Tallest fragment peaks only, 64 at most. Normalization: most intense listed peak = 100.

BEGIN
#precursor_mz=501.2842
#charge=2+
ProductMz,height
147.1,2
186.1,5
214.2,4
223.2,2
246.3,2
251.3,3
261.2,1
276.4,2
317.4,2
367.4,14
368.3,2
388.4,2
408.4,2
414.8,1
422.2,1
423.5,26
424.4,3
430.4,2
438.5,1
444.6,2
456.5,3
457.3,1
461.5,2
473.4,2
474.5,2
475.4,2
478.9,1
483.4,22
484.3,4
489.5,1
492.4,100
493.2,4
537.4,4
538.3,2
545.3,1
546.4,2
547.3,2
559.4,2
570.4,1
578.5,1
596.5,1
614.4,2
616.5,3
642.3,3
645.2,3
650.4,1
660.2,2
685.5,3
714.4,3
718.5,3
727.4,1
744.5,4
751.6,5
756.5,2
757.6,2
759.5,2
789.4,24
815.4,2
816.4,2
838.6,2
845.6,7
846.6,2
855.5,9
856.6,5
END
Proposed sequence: GVTQDLAAVK
Match probability: 99%
Mods: none
Explained intensity: 59%
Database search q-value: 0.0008
Neutral mass: 1000.554 Da
Order not shown by the fragments: G1-V2
Ions assigned: y3+ at 317.4, y4+ at 388.4, y5++ at 251.3, y6+ at 616.5, y7+ at 744.5, y8+ at 845.6, y8++ at 423.5, b6+ at 614.4, b7+ at 685.5, b8+ at 756.5, b9+ at 855.5, b9-NH3+ at 838.6, y5-H2O+ or b5-H2O+ at 483.4, precursor-H2O++ at 492.4, y8+ 13C at 846.6, b9+ 13C at 856.6

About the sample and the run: The study's record names Bathymodiolus thermophilus and Bathymodiolus azoricus. Sample details: material: gill tissue. The protease used was trypsin. Fragment tolerance: 0.5 m/z.